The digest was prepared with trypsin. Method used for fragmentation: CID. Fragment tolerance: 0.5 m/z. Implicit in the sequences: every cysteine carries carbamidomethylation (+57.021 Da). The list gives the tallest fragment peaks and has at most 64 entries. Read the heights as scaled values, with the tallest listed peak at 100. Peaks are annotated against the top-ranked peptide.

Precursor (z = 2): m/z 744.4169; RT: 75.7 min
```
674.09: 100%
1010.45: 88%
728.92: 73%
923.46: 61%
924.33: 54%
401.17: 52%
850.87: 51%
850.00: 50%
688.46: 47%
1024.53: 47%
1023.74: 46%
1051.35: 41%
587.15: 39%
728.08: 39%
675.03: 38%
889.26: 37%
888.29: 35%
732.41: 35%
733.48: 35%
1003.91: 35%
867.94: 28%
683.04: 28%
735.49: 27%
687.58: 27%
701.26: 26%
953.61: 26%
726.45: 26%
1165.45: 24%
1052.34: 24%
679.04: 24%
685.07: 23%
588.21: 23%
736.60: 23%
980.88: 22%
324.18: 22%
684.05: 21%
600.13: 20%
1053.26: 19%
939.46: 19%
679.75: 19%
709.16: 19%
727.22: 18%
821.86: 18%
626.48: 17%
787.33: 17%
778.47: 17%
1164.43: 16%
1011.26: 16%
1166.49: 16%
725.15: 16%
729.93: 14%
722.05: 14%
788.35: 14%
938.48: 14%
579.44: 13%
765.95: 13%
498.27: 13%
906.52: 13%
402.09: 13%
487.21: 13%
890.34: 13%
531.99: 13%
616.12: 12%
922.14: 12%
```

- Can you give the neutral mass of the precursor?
  1486.819 Da, i.e. (m/z − 1.00728) × 2.

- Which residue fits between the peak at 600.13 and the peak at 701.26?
  Taking the difference yields 101.13, in agreement with threonine (T), residue mass 101.05.

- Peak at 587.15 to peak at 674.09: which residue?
  The gap is 86.94, which matches serine (S), residue mass 87.03.

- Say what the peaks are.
  324.18: b3; 401.17: y3; 402.09: y3+i; 587.15: y4; 600.13: b5; 674.09: y5; 675.03: y5+i; 701.26: b6; 735.49: p-H2O^2; 787.33: y6; 888.29: y7; 1051.35: y8; 1052.34: y8+i; 1164.43: y9

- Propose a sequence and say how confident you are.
  IPILYTLSWPER
Posterior probability: 0.99